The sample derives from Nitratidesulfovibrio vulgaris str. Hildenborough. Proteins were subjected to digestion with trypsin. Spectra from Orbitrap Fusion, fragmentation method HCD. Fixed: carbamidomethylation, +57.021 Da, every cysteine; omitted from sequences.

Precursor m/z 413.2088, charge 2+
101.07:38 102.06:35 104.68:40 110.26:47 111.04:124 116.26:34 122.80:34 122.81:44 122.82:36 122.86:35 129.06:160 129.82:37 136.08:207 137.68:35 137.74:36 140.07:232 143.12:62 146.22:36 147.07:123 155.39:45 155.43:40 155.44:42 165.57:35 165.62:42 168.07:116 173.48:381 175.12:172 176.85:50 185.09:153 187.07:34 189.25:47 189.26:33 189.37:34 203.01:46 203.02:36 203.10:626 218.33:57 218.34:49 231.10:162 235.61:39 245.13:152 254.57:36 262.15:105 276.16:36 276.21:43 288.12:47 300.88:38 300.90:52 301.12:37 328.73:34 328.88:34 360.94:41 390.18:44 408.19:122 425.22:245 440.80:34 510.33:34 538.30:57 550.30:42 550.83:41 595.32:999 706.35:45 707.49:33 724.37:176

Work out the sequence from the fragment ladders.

For the precursor at m/z 413.2088 in charge state 2+, the neutral mass is 824.403 Da.

y ladder (C-terminus first), start = water + proton (19.018):
y1 175.12: +156.10 = R
y2 262.15: +87.03 = S
y3 425.22: +163.07 = Y
y4 538.30: +113.08 = L/I
y5 595.32: +57.02 = G
y6 724.37: +129.05 = E
Intact peptide (MH+) less the final y ion: 101.04 = T

b series, N-terminal residue first, counted from a proton (1.007):
b2 231.10: +230.09 = perhaps E + T, or M + V (order unknown)
b3 288.12: +57.02 = G

matched_peptide = TEGIYSR; calculated_mass = 824.403 Da. Caveat: nothing in these steps tells L from I.

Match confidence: confident
Matched peaks: 102.06 imm. E; 136.08 imm. Y; 175.12 y1; 187.07 int(EG); 203.10 a2; 231.10 b2; 245.13 y2-NH3; 262.15 y2; 288.12 b3; 408.19 y3-NH3; 425.22 y3; 538.30 y4; 595.32 y5; 724.37 y6